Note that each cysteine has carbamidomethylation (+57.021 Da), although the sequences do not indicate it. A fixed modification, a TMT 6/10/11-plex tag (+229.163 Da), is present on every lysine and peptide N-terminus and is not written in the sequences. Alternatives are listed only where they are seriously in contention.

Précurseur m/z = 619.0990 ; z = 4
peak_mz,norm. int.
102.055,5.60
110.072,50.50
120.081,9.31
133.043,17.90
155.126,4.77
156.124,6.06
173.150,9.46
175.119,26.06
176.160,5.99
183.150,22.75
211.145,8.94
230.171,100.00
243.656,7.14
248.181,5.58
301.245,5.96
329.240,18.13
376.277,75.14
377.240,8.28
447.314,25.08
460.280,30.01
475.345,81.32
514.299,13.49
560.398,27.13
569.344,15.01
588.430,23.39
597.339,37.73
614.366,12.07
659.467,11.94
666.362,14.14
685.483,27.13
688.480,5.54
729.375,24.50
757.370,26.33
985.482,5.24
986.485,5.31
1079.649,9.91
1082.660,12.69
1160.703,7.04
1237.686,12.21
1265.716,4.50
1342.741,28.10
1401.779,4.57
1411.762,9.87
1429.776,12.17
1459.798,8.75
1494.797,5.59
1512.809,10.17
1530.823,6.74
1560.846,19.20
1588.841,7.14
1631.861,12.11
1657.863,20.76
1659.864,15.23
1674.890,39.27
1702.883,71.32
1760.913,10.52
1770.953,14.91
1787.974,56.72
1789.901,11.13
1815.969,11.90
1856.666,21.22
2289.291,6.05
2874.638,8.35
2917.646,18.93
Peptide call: VMHCLDKSTEEPIVK, very strong, 99%
PTMs: only the fixed ones
Theoretical neutral mass: 2472.3689 Da
Mass error: -0.8 ppm
Intensity explained: 53%
Backbone bonds with an ion: 13 of 14
Observed mass: 2472.367 Da
Marked peaks:
y1+	376.277
y2+	475.345
y3+	588.430
y4+	685.483
b1+	329.240
b2+	460.280
b3+	597.339
b4+	757.370
b6+	985.482
b7+	1342.741
b8+	1429.776
b9+	1530.823
b10+	1659.864
y7-NH3++	514.299
b8-H2O+	1411.762
b9-H2O+	1512.809
a1+	301.245
a3+	569.344
a4+	729.375
a8+	1401.779
a10+	1631.861
imm(E)	102.055
imm(H)	110.072
imm(C(cam))	133.043
intact tag	230.171
b6+ M+1	986.485

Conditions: The origin of the sample is Homo sapiens. The peptides result from digestion with trypsin. Acquisition was done on Q Exactive HF-X. Note that fragments of known charge are reported as if singly charged.